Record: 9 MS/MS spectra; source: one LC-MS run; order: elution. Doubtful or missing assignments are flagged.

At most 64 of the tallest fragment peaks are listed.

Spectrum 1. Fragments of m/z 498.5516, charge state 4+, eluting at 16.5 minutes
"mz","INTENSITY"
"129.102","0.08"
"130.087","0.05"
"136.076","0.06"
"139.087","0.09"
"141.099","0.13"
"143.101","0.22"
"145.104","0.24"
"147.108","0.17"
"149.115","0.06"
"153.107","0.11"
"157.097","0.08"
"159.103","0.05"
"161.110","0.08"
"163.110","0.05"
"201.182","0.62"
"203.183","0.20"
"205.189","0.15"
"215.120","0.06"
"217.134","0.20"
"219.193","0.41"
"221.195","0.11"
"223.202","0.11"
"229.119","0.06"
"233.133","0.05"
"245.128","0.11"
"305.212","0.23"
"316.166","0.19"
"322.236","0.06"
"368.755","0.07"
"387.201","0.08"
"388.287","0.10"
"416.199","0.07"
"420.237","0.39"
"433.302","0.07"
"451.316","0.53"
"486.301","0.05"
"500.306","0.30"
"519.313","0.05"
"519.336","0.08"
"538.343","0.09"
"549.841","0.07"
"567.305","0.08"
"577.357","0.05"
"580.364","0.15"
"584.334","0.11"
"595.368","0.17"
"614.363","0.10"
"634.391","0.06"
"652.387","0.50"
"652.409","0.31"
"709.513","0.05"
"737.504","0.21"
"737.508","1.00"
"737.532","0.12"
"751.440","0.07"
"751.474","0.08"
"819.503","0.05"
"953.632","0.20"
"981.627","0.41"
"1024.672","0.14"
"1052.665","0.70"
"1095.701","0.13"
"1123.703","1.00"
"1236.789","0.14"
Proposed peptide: [iTRAQ8plex]-DFK[iTRAQ8plex]VEALEK[iTRAQ8plex] (good, 90%)
Error: -4.7 ppm
Ions assigned: 451.32: y1+, 420.24: b1+, 500.31: b3++, 305.21: intact tag, 580.36: y2+, 614.36: b5++, 567.31: b2+, 549.84: b4++, 433.30: y1-H2O+
Apparently also in the isolation window: [iTRAQ8plex]-K[iTRAQ8plex]PFAAIVGGSK[iTRAQ8plex]/4 at m/z 497.56, with 595.37: y3+, 652.39: y4+, 981.63: b3+, 1052.67: b4+, 1123.70: b5+, 1236.79: b6+

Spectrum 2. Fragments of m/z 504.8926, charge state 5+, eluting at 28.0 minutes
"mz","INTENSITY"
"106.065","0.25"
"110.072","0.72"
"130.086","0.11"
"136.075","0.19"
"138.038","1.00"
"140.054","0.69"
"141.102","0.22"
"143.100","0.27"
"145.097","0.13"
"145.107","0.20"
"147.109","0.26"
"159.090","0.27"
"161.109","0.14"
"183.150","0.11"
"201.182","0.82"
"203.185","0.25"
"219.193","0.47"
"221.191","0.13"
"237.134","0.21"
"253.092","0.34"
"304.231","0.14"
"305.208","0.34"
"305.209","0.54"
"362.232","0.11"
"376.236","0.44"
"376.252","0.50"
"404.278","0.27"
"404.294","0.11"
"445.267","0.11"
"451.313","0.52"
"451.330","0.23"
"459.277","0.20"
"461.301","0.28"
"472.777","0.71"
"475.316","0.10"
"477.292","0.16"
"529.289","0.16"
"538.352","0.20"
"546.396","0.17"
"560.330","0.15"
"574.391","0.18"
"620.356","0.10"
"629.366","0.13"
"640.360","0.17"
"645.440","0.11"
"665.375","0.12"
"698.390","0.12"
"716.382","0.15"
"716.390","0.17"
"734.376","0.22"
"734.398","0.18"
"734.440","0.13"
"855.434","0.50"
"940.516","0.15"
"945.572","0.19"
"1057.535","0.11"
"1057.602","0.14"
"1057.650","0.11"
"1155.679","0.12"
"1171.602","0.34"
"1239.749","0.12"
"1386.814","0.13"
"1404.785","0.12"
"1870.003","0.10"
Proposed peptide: [iTRAQ8plex]-ASIRPDIVTFVHDNISK[iTRAQ8plex] (good, 90%)
Error: -2.2 ppm
Ions assigned: 110.07: H immonium, 472.78: b6++, 451.31: y1+, 376.25: b1+, 538.35: y2+, 1386.81: b10-H2O+, 629.37: b9++, 1239.75: b9-H2O+, 445.27: b2-H2O+, 1057.65: b7+, 1870.00: b14+

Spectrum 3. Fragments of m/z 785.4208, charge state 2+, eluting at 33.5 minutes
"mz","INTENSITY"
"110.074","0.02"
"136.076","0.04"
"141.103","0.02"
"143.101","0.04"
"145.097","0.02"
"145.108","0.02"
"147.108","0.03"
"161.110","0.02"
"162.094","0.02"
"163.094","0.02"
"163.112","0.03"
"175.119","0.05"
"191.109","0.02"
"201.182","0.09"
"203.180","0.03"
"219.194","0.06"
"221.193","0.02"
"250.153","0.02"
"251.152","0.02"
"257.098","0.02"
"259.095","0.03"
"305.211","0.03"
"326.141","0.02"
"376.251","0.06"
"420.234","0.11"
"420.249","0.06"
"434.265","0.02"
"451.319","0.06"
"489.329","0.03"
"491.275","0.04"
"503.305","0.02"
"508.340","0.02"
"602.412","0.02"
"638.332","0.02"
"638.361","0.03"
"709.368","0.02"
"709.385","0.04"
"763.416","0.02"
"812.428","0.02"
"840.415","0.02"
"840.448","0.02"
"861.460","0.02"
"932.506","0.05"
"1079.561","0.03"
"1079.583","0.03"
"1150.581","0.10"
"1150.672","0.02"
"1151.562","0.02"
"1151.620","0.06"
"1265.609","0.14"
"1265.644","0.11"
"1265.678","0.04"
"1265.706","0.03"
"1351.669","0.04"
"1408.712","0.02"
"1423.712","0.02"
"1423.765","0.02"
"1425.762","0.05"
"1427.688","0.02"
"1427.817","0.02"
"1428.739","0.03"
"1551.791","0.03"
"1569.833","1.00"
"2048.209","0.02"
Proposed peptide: [iTRAQ8plex]-DAFAMINNTLR (firm, 99%)
Error: -1.1 ppm
Ions assigned: 1569.83: p+, 1265.61: b9-NH3+, 420.23: b1+, 1150.58: y10+, 175.12: y1+, 932.51: y8+, 491.28: b2+, 709.39: b4+, 305.21: intact tag, 1079.56: y9+, 861.46: y7+, 812.43: a5+, 840.42: b5+

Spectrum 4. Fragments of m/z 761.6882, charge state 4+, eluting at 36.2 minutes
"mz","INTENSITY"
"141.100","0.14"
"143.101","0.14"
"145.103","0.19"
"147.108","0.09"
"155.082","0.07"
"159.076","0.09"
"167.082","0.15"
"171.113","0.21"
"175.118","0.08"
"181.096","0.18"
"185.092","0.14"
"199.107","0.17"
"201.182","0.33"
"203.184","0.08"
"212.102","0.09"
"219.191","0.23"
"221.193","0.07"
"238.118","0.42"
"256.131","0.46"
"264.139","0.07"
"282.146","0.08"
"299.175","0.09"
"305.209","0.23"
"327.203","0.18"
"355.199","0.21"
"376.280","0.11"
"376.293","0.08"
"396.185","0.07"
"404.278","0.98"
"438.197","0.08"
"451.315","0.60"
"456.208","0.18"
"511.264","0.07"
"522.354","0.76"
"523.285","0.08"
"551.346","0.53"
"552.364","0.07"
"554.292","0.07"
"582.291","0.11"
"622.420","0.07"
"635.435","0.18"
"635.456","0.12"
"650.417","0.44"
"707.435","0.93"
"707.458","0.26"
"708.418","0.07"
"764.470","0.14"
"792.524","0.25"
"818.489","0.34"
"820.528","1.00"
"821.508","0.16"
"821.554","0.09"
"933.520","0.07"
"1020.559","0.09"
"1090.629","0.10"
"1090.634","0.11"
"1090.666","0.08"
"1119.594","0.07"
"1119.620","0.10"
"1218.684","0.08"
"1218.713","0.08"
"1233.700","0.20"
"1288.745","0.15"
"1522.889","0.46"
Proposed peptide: [iTRAQ8plex]-VFVGLPTTGGPAPSAVPTPTGAELAK[iTRAQ8plex] (good, 90%)
Error: +0.7 ppm
Ions assigned: 820.53: b5+, 404.28: b1+, 707.44: b4+, 522.35: y2+, 451.32: y1+, 551.35: b2+, 650.42: b3+, 818.49: y5-NH3+, 792.52: a5+, 305.21: intact tag, 171.11: int GL, 1233.70: b10+, 635.44: y3+, 456.21: int PTGAE, 181.10: int PT-H2O, 199.11: int PT, 1288.75: y10+, 167.08: int PS-H2O, 764.47: y4+, 185.09: int PS, 1090.63: y8+, 376.28: a1+, 159.08: int TG, 212.10: int GGP, 523.29: int PAPSAV, 622.42: a3+, 155.08: int GP

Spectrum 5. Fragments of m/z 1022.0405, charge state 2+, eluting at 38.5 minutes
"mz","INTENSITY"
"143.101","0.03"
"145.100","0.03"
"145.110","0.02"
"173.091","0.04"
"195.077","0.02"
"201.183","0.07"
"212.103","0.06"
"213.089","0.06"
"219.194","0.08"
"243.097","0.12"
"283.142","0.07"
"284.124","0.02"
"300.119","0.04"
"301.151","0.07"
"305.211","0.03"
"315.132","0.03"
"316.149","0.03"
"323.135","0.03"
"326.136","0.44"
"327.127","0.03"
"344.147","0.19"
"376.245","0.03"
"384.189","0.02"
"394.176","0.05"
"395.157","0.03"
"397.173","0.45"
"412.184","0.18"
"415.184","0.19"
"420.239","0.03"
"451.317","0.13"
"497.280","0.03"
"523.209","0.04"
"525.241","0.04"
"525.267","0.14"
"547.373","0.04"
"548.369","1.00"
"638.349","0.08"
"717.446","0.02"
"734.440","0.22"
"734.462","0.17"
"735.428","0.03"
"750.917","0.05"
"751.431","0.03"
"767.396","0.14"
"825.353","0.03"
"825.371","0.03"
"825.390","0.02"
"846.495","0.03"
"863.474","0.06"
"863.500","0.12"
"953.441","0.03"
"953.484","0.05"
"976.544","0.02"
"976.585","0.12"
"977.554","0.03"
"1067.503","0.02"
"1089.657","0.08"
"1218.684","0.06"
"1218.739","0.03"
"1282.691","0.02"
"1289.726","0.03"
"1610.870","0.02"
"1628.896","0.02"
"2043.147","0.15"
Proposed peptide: [Acetyl]-AETAQPNAELLEWPK[iTRAQ8plex] (firm, 99%)
Error: +1.8 ppm
Ions assigned: 548.37: y2+, 397.17: b4-H2O+, 326.14: b3-H2O+, 734.44: y3+, 415.18: b4+, 344.15: b3+, 412.18: int PNAE, 525.27: int PNAEL, 451.32: y1+, 243.10: b2+, 863.50: y4+, 976.59: y5+, 1089.66: y6+, 638.35: int PNAELL, 283.14: int PNA, 301.15: int TAQ, 212.10: int PN, 1218.68: y7+, 750.92: y10++, 173.09: int TA, 316.15: a3+, 1289.73: y8+, 825.37: b8+, 305.21: intact tag, 1610.87: y11-H2O+, 1628.90: y11+, 1067.50: b10+

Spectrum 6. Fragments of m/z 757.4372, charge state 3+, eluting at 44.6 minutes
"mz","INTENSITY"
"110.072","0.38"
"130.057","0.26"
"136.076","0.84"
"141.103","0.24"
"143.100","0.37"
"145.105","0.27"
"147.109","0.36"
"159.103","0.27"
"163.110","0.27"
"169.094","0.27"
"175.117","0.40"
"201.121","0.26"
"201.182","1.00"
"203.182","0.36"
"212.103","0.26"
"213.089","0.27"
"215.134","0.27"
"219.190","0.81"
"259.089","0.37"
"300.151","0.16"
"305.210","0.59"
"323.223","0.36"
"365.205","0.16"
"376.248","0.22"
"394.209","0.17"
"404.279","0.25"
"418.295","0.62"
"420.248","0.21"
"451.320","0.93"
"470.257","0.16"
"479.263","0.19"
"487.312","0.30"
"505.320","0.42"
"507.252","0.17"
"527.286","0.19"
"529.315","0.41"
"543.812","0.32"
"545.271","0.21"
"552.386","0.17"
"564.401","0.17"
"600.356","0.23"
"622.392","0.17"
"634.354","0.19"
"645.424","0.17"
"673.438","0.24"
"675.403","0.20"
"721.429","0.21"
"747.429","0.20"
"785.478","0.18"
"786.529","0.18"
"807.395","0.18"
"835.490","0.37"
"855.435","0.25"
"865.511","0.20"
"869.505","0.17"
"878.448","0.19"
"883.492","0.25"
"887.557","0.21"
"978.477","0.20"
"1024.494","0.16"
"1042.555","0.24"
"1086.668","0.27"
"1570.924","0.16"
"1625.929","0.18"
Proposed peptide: [iTRAQ8plex]-LSPALTEVLGIEVDTRPR (good, 90%)
Error: -2.2 ppm
Ions assigned: 418.30: b1+, 305.21: intact tag, 505.32: b2+, 529.32: y4+, 175.12: y1+, 487.31: b2-H2O+, 855.44: y7-NH3+, 883.49: y16++, 1042.56: y9+, 887.56: b6+

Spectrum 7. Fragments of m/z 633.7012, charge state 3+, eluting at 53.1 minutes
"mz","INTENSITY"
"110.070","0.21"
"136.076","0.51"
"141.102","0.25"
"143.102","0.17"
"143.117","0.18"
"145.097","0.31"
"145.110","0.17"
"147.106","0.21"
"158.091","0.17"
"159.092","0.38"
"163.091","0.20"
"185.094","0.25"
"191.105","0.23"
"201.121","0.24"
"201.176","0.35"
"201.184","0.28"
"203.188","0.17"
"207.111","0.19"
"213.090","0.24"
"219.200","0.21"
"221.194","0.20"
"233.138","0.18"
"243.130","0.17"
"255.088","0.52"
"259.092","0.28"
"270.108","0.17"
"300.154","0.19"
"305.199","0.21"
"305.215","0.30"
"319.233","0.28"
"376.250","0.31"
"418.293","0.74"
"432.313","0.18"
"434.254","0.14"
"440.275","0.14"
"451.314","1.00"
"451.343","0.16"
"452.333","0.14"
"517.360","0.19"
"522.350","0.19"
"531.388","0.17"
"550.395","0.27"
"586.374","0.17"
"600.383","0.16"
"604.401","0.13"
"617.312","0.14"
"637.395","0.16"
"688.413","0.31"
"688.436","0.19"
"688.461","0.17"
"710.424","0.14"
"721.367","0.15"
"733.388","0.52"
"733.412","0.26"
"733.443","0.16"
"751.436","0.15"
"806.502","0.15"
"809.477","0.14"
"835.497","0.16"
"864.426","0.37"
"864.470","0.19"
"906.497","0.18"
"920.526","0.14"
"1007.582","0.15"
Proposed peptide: [iTRAQ8plex]-ALEDMIATLSVK[iTRAQ8plex] (tentative, 50%) or other (tentative, 50%)
Ions assigned: 451.31: y1+, 376.25: b1+, 305.22: intact tag, 550.40: y2+, 733.41: b4+

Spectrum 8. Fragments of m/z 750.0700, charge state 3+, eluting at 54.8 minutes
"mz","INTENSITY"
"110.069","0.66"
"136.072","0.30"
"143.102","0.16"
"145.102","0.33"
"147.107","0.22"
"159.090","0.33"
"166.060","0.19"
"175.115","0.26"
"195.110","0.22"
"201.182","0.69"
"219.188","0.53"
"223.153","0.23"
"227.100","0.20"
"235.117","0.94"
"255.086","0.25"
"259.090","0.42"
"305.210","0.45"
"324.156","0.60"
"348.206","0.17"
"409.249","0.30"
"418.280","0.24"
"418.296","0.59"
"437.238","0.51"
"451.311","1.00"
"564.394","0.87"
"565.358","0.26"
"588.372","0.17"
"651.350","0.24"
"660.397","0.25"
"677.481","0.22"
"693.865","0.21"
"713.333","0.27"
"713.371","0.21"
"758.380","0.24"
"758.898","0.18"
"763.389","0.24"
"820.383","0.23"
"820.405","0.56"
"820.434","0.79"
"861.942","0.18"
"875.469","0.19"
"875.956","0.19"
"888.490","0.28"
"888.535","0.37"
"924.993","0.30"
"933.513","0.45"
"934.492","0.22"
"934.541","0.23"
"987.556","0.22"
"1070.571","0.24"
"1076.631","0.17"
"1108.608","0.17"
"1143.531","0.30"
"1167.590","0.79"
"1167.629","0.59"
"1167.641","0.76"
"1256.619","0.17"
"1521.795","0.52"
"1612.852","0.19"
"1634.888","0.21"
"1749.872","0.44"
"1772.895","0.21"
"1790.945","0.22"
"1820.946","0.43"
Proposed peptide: [iTRAQ8plex]-M[Oxidation]AQYAEELWELLK[iTRAQ8plex] (good, 90%)
Error: -8.4 ppm
Ions assigned: 451.31: y1+, 564.39: y2+, 305.21: intact tag, 159.09: W immonium, 1143.53: b7+, 651.35: b3+, 677.48: y3+, 1256.62: b8+

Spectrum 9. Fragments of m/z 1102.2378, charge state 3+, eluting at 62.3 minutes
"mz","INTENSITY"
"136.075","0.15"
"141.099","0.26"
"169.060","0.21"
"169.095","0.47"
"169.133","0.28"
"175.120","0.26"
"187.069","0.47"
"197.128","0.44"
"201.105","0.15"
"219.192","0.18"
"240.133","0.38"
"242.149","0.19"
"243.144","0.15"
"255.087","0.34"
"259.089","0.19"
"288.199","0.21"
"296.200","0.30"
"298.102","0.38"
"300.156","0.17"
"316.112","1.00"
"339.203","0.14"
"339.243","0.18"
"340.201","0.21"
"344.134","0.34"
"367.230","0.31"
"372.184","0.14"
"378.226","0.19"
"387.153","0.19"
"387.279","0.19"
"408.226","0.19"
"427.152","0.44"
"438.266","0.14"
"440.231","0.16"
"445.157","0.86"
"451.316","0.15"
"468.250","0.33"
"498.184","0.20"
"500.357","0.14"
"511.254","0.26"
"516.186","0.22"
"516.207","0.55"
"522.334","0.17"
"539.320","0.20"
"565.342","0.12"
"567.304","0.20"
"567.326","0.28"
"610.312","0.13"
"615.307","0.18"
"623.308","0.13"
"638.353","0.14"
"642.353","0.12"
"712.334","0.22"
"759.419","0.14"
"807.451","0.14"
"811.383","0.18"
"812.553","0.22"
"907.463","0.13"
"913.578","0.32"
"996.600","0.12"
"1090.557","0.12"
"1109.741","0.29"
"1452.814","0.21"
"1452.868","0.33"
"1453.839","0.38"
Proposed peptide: [Acetyl]-SGEEAPVVAAEPAAPAIGEPMDIM[Oxidation]TALQLVLR (tentative, 55%) or [Acetyl]-SGEEAPVVAAEPAAPAIGEPM[Oxidation]DIMTALQLVLR (speculative, 35%)
Localization is not certain.
Ions assigned for the first candidate: 316.11: b3+, 445.16: b4+, 187.07: b2+, 427.15: b4-H2O+, 240.13: int PAA, 298.10: b3-H2O+, 913.58: y8+, 367.23: int APVV, 175.12: y1+, 516.19: b5+, 169.06: b2-H2O+, 1452.81: y13-CH4SO+, 288.20: y2+, 498.18: b5-H2O+, 242.15: int VAA, 811.38: b8+, 300.16: int IGE, 339.20: int PAIG, 438.27: int PVVAA, 500.36: y4+

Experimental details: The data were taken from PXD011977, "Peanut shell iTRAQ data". Organism of origin: Arachis hypogaea. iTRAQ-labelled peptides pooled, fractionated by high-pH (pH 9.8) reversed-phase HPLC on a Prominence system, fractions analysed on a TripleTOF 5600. Conditions of this sample: run type: fraction series; material: shell; extract: high-pH reversed-phase peptide fraction; itraq channels: mixed treatment conditions. The enzyme used for digestion was trypsin. These spectra were measured on TripleTOF 5600.